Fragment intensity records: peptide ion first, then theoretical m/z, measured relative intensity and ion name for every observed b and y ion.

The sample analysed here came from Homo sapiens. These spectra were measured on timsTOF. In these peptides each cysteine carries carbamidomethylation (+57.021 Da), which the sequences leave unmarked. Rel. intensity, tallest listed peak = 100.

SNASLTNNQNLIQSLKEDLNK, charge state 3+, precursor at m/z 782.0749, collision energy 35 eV
• 273.119 — 27 b3
• 360.151 — 11 b4
• 374.240 — 29 y3
• 430.248 — 32 y7++
• 473.235 — 27 b5
• 473.764 — 37 y8++
• 489.267 — 13 y4
• 537.793 — 20 y9++
• 574.283 — 14 b6
• 594.335 — 30 y10++
• 618.309 — 27 y5
• 650.877 — 17 y11++
• 688.326 — 16 b7
• 707.899 — 14 y12++
• 746.404 — 12 y6
• 771.928 — 18 y13++
• 802.369 — 22 b8
• 828.949 — 26 y14++
• 885.971 — 43 y15++
• 928.479 — 33 b17++
• 936.495 — 100 y16++
• 946.520 — 12 y8
• 993.037 — 8 y17++
• 1036.553 — 48 y18++
• 1044.470 — 15 b10
• 1072.071 — 23 y19++
• 1074.579 — 12 y9
• 1157.555 — 12 b11
• 1270.639 — 8 b12
• 1300.747 — 8 y11

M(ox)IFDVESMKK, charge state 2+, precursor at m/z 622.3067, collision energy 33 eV
• 261.127 — 27 b2
• 275.208 — 22 y2
• 408.195 — 36 b3
• 493.280 — 27 y4
• 523.222 — 15 b4
• 622.291 — 28 b5
• 622.323 — 32 y5
• 721.391 — 18 y6
• 751.333 — 15 b6
• 836.418 — 57 y7
• 838.365 — 9 b7
• 983.487 — 100 y8
• 1096.571 — 16 y9
• 1097.501 — 14 b9

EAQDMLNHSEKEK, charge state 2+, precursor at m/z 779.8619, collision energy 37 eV
• 276.155 — 64 y2
• 444.173 — 78 b4
• 533.293 — 66 y4
• 575.213 — 72 b5
• 620.325 — 65 y5
• 688.297 — 100 b6
• 757.384 — 43 y6
• 802.340 — 45 b7
• 871.427 — 20 y7
• 939.399 — 29 b8
• 984.511 — 83 y8
• 1115.551 — 37 y9
• 1155.474 — 34 b10
• 1283.568 — 66 b11

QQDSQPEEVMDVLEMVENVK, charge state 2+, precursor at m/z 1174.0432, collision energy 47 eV
• 360.224 — 100 y3
• 459.183 — 86 b4
• 489.267 — 68 y4
• 587.242 — 91 b5
• 588.335 — 83 y5
• 719.376 — 74 y6
• 1041.448 — 34 b9
• 1060.571 — 75 y9
• 1175.598 — 44 y10
• 1287.516 — 62 b11

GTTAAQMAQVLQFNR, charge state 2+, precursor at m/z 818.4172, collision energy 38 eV
• 260.124 — 26 b3
• 289.162 — 93 y2
• 331.161 — 38 b4
• 402.198 — 54 b5
• 436.230 — 76 y3
• 530.257 — 38 b6
• 564.289 — 97 y4
• 661.297 — 47 b7
• 677.373 — 100 y5
• 732.335 — 34 b8
• 776.441 — 78 y6
• 860.393 — 82 b9
• 904.500 — 67 y7
• 959.461 — 15 b10
• 975.537 — 95 y8
• 1072.546 — 58 b11
• 1106.578 — 72 y9
• 1234.636 — 48 y10
• 1305.673 — 55 y11
• 1347.673 — 73 b13
• 1376.710 — 16 y12
• 1461.715 — 22 b14
• 1477.758 — 52 y13

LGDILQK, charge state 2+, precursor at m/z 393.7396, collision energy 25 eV
• 275.171 — 39 y2
• 286.140 — 37 b3
• 388.255 — 94 y3
• 399.224 — 58 b4
• 616.366 — 48 y5
• 673.388 — 100 y6

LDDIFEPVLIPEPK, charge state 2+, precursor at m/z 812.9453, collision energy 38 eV
• 229.118 — 13 b2
• 244.166 — 20 y2
• 344.145 — 100 b3
• 373.208 — 7 y3
• 457.229 — 47 b4
• 470.261 — 57 y4
• 583.345 — 14 y5
• 604.298 — 29 b5
• 696.429 — 11 y6
• 733.340 — 9 b6
• 795.497 — 11 y7
• 830.393 — 8 b7
• 892.550 — 87 y8
• 929.461 — 6 b8
• 1021.593 — 22 y9
• 1042.546 — 10 b9
• 1155.630 — 9 b10
• 1168.661 — 18 y10
• 1281.745 — 8 y11
• 1396.772 — 8 y12

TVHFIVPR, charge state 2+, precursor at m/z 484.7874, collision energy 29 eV
• 272.172 — 51 y2
• 338.182 — 84 b3
• 371.240 — 33 y3
• 484.324 — 71 y4
• 485.251 — 58 b4
• 598.335 — 39 b5
• 631.393 — 100 y5
• 697.403 — 17 b6
• 768.452 — 28 y6
• 794.456 — 49 b7

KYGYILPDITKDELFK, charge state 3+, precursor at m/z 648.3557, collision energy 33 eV
• 292.166 — 13 b2
• 294.181 — 14 y2
• 326.171 — 14 y5++
• 369.713 — 21 b6++
• 407.265 — 16 y3
• 440.742 — 21 y7++
• 497.284 — 17 y8++
• 512.250 — 19 b4
• 532.295 — 8 b9++
• 536.308 — 21 y4
• 554.798 — 13 y9++
• 603.324 — 100 y10++
• 625.334 — 27 b5
• 651.335 — 12 y5
• 659.866 — 22 y11++
• 716.408 — 18 y12++
• 738.419 — 48 b6
• 779.430 — 22 y6
• 826.451 — 27 y14++
• 835.471 — 19 b7
• 880.477 — 33 y7
• 898.977 — 10 b15++
• 907.982 — 29 y15++
• 950.498 — 26 b8
• 993.562 — 14 y8
• 1063.582 — 15 b9
• 1108.589 — 7 y9
• 1205.641 — 20 y10
• 1318.725 — 11 y11